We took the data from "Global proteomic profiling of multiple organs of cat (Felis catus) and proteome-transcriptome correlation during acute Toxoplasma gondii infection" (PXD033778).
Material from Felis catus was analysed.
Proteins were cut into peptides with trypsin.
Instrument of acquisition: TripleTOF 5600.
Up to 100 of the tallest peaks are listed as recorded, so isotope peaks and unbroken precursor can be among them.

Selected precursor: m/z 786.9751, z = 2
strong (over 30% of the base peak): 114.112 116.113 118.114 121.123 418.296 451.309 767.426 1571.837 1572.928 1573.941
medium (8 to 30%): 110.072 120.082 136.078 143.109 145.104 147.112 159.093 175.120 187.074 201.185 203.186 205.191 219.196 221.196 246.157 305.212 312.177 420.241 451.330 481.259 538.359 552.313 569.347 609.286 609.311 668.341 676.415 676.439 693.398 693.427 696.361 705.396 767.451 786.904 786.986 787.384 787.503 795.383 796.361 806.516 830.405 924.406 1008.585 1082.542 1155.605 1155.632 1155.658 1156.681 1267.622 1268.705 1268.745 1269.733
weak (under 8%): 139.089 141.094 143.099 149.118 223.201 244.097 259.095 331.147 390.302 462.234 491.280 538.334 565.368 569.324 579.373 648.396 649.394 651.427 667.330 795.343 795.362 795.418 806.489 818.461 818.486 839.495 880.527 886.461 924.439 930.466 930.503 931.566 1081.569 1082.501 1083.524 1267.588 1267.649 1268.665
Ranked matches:
1. [iTRAQ8plex]-LFQLPTPPLSR (99%)
Formula: C67[13C]7H121N18[15N]O18; Calculated monoisotopic mass: 1571.9342 Da; Mass error: +0.9 ppm; Matched intensity: 27%; Cleavages seen: 6 of 10; Organism: Felis catus; Neutral mass: 1571.936 Da; Order not shown by the fragments: P5-T6, P7-S10
Ion assignments: 114.112 [reporter ion], 116.113 [reporter ion], 118.114 [reporter ion], 121.123 [reporter ion], 175.120 [y1], 305.212 [tag ion], 390.302 [a1], 418.296 [b1], 552.313 [y5-NH3], 565.368 [b2], 569.324 [y10-H2O++], 569.347 [y5], 693.427 [b3], 767.451 [y7], 806.516 [b4], 880.527 [y8], 1008.585 [y9], 1155.658 [y10]